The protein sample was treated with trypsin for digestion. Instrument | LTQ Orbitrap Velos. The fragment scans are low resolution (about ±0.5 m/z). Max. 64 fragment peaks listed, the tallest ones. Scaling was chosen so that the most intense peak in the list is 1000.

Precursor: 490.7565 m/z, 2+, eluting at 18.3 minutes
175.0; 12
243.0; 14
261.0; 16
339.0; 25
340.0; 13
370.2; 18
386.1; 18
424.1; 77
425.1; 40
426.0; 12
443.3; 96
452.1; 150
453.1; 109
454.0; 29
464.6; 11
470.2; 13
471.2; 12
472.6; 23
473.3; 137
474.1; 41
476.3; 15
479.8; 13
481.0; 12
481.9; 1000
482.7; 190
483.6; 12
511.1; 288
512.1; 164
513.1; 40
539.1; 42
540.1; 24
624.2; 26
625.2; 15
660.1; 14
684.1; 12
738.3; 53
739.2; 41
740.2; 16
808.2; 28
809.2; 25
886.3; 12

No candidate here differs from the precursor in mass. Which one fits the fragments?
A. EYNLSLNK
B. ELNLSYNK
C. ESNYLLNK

B; ELNLSYNK. The matched b and y ions number 2 for A, 8 for B and 2 for C.

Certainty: confident
Marked peaks:
261.0 → y2
339.0 → b3-H2O
424.1 → y3
452.1 → b4-H2O
470.2 → b4
481.9 → precursor-H2O²⁺
511.1 → y4
539.1 → b5-H2O
624.2 → y5
738.3 → y6